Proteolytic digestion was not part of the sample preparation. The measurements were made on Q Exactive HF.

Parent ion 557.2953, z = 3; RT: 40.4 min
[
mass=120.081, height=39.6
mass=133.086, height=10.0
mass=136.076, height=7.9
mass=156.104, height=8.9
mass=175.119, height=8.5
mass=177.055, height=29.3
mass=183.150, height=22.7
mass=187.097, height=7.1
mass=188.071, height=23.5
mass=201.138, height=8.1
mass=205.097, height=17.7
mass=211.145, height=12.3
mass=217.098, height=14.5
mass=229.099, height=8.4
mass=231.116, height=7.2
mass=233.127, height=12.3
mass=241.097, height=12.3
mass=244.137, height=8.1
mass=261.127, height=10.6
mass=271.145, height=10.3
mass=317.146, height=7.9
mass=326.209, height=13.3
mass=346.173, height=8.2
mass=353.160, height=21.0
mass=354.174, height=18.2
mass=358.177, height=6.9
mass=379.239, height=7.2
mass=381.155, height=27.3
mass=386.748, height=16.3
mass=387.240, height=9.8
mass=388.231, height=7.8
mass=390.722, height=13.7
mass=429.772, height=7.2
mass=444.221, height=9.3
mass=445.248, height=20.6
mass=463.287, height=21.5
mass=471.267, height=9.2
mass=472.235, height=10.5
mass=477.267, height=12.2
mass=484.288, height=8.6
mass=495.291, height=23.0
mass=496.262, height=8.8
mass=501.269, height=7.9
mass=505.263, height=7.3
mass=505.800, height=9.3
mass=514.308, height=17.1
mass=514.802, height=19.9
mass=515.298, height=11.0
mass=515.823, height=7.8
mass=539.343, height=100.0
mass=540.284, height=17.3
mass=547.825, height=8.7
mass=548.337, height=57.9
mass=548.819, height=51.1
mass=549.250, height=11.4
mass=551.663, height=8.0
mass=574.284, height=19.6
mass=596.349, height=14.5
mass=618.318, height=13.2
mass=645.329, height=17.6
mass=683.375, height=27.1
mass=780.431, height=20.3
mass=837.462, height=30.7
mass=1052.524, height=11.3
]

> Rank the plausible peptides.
{"LPPYFSQGPSNRPPI": "99%"}

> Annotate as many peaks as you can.
imm(F)	120.081
y8	837.462
y6	683.375
a2	183.150
y7	780.431
y5	596.349
y7++	390.722
y3	326.209
b5	618.318
b2	211.145
b4	471.267
imm(Y)	136.076
int PPY	358.177

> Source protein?
Lymphocyte cytosolic protein 2 (LCP2, Q13094), residues 377 to 391.

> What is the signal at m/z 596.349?
At m/z 596.349 the ion is y5, which denotes the last 5 residues (NRPPI), charge 1+.